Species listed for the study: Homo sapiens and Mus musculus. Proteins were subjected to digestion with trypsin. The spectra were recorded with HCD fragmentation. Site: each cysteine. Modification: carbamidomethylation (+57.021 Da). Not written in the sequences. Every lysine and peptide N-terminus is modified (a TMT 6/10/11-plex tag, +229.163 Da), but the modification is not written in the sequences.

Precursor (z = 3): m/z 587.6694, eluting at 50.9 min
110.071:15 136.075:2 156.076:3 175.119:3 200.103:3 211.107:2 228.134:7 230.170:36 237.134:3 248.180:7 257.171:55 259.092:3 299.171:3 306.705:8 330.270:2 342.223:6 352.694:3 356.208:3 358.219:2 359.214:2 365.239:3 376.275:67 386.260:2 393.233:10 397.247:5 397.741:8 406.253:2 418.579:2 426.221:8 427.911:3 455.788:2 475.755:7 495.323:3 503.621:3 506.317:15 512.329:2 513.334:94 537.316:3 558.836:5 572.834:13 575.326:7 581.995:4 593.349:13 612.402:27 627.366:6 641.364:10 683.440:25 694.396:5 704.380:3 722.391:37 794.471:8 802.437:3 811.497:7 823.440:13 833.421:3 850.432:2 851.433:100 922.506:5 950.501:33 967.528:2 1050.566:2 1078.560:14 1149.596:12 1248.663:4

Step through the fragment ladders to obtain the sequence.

The 3+ precursor ion, m/z 587.6694, has neutral mass 1759.986 Da.

Take water plus a proton (19.018) as the start and read the y series from the C-terminus:
y1 376.275: +357.257 = K(+229.16)
y2 513.334: +137.059 = H
y3 612.402: +99.068 = V
y4 683.440: +71.038 = A
y5 811.497: +128.057 = Q
MH+ exceeds the last y ion by 949.50, corresponding to residues not identified by this step

For the b series, read from the N-terminus and start from a proton (1.007):
b1 393.233: +392.226 = Y with the terminal +229.16
b2 506.317: +113.084 = L/I
b3 593.349: +87.032 = S
b4 722.391: +129.042 = E
b5 851.433: +129.042 = E
b6 950.501: +99.068 = V
b7 1078.560: +128.059 = Q
b8 1149.596: +71.036 = A
b9 1248.663: +99.067 = V
The whole peptide (MH+ - H2O) lies 494.32 above the last b ion, matching possibly H + K(+229.16) (order not shown)

The peptide assignment is YLSEEVQAVHK, for which the calculated mass is 1759.987 Da. Caveat: nothing in these steps tells L from I.

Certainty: very strong
Ions assigned: imm. H = 110.071; imm. Y = 136.075; internal-QA = 200.103; internal-VQ = 228.134; intact tag = 230.170; internal-VH = 237.134; y2^2+ = 257.171; internal-EE = 259.092; internal-VQA = 299.171; y3^2+ = 306.705; y4^2+ = 342.223; a1 = 365.239; y1 = 376.275; b1 = 393.233; y5-NH3^2+ = 397.741; y5^2+ = 406.253; y6^2+ = 455.788; y2-H2O = 495.323; b2 = 506.317; y2 = 513.334; parent-NH3^3+ = 581.995; b3 = 593.349; y3 = 612.402; y4 = 683.440; a4 = 694.396; b4-H2O = 704.380; b4 = 722.391; y5-NH3 = 794.471; y5 = 811.497; a5 = 823.440; b5-H2O = 833.421; b5 = 851.433; a6 = 922.506; b6 = 950.501; a7 = 1050.566; b7 = 1078.560; b8 = 1149.596; b9 = 1248.663